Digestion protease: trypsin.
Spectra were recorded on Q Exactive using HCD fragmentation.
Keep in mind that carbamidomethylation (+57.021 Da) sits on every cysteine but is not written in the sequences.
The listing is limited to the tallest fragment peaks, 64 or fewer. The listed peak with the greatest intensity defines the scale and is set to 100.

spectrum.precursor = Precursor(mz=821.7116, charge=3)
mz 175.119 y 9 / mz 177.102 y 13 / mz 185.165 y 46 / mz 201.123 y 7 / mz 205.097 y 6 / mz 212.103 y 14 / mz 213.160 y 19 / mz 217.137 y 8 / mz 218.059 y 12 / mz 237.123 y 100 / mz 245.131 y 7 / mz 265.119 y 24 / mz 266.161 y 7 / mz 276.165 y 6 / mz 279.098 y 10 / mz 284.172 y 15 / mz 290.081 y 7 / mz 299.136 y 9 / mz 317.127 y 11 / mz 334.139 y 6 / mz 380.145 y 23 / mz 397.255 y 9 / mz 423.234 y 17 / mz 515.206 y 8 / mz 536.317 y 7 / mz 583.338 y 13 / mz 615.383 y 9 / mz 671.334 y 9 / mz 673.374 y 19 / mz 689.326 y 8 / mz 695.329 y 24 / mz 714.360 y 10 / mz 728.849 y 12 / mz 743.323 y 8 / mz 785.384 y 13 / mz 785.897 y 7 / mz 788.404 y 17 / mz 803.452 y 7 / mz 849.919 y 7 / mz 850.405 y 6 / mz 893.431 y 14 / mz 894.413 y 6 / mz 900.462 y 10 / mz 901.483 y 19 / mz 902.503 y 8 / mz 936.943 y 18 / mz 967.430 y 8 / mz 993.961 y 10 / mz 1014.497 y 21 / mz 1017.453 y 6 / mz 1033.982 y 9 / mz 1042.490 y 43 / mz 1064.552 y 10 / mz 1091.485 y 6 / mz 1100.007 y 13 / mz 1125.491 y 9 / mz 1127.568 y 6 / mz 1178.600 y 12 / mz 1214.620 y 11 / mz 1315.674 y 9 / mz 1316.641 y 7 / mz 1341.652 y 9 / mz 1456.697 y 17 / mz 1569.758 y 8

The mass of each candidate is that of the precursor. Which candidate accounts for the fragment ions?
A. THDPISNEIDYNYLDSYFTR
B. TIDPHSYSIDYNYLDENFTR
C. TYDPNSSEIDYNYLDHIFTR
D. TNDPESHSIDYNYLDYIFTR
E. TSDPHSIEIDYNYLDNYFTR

C
The b and y ion matches total 3 for A, 4 for B, 23 for C, 4 for D and 3 for E.

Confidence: almost certain, 99%
Peak labels: [(237.12, "a2"), (1042.49, "y17^2"), (265.12, "b2"), (695.33, "y17^3"), (380.15, "b3"), (673.37, "y5"), (901.48, "y7"), (936.94, "y15^2"), (1456.70, "y11"), (423.23, "y3"), (788.40, "y6"), (893.43, "y14^2"), (212.10, "PN internal"), (1100.01, "y18^2"), (785.38, "y12^2"), (728.85, "y11^2"), (1178.60, "y9"), (993.96, "y16^2"), (1064.55, "y8"), (279.10, "YD internal"), (1033.98, "y17-NH3^2"), (1341.65, "y10"), (175.12, "y1"), (671.33, "y10^2"), (299.14, "PNS internal"), (515.21, "PNSSE internal"), (1569.76, "y12"), (536.32, "y4"), (849.92, "y13^2"), (1091.49, "y18-NH3^2"), (276.17, "y2")]